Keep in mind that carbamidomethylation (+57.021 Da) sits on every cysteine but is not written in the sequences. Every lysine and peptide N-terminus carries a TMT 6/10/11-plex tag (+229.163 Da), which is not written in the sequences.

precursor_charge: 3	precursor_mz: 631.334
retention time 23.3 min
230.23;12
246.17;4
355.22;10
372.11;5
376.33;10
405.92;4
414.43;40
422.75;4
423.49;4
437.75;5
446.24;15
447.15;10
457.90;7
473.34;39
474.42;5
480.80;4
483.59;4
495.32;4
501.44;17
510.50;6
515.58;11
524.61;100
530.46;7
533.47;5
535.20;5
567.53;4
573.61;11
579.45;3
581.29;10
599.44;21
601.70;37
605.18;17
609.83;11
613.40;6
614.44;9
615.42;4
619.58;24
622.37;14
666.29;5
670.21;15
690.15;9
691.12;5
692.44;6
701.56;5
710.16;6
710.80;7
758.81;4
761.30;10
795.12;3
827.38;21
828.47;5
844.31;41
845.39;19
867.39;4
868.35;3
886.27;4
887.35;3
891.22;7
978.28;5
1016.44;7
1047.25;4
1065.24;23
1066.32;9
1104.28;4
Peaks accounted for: 376.33 y1 +K, 473.34 y2 +P, 601.70 y3 +Q, 827.38 y5 +PE, 414.43 y5++, 457.90 y6++ +S, 501.44 y7++ +S, 579.45 b3 +YAD, 666.29 b4 +S, 533.47 b9++, 524.61 b9-H2O++, 446.24 b7++ or b2-H2O, 474.42 y2 isotope, 828.47 y5 isotope
Sequence: YADSPGASSPEQPK
Estimated confidence: 0.99
Alternative assignments: none in contention
Modified residues: only the fixed ones
Calculated monoisotopic mass: 1890.9729 Da
Cleavages seen: 8 of 13
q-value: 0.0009
Measured neutral mass: 1890.980 Da
Residues whose order the peaks leave open: Y1-D3, P5-A7, P10-E11

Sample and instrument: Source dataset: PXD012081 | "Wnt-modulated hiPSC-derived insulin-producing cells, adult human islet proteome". Sample: Homo sapiens. Sample details: run type: fraction series; material: hiPSC-derived pancreatic endocrine cells and adult pancreatic islets (mixed in TMT pool); extract: basic pH reversed-phase peptide fraction. Proteolysis was carried out with trypsin. Which instrument and fragmentation? Orbitrap Fusion and CID. Low-resolution MS/MS; allow 0.5 m/z on fragment masses.